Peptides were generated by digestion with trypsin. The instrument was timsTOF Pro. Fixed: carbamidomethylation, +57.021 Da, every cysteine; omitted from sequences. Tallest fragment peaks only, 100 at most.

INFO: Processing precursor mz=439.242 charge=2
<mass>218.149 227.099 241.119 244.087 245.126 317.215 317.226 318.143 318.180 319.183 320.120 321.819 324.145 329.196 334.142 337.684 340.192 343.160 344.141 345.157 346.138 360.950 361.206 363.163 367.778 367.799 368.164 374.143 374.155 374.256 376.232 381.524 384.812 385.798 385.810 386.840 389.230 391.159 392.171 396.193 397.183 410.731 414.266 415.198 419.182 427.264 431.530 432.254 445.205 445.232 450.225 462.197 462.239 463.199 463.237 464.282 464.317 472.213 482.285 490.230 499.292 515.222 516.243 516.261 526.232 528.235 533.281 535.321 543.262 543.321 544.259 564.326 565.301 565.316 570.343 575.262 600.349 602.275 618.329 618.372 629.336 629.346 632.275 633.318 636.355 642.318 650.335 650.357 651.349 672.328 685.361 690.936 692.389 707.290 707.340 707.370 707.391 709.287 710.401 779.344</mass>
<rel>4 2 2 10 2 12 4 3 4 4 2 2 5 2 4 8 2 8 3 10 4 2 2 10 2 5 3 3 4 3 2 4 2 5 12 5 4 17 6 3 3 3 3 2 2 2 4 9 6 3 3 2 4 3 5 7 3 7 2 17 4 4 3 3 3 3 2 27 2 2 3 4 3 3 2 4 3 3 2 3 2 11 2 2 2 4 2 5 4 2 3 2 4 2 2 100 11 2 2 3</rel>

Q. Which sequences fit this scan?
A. GIGDAFVAK (very high)

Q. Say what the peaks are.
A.
- y(7), 707.370
- y(5), 535.321
- int(GDAF), 391.159
- y(3), 317.215
- b(4), 343.160
- y(4), 464.282
- y(6), 650.357
- y(2), 218.149
- b(7)-H2O, 642.318
- int(AFV), 318.180
- y(8)++, 410.731
- y(6)-NH3, 633.318

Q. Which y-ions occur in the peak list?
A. y2, y3, y4, y5, y6, y7 and y8.

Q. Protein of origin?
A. 3-dehydroquinate synthase (aroB, B8H332), residues 345 to 353.

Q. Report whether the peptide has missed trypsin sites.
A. There are none.